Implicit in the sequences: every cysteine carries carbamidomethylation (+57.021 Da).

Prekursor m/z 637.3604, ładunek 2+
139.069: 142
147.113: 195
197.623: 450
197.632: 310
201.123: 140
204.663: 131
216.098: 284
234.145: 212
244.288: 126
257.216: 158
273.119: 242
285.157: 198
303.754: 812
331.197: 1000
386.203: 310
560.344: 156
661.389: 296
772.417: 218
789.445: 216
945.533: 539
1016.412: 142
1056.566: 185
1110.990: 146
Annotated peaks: [(147.113, "y1"), (234.145, "y2"), (331.197, "y3"), (560.344, "y5"), (661.389, "y6"), (789.445, "y7"), (945.533, "y9"), (201.123, "b2"), (386.203, "b4"), (772.417, "y7-NH3"), (1056.566, "y10-NH3"), (216.098, "internal SQ"), (273.119, "internal SQG"), (285.157, "internal QGV")]
Assignment: ISQGVQTTKPSK [high, 99%]
Calculated mass: 1272.7038 Da; Error: +1.9 ppm; Explained intensity: 63%; Bonds covered: 9 of 11; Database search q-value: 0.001

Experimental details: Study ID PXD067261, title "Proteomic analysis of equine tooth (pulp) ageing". Organism of origin: Equus caballus. The sample: material: dental pulp of cheek tooth; extract: guanidine hydrochloride extract. Enzyme: trypsin. MS instrument: Q Exactive HF.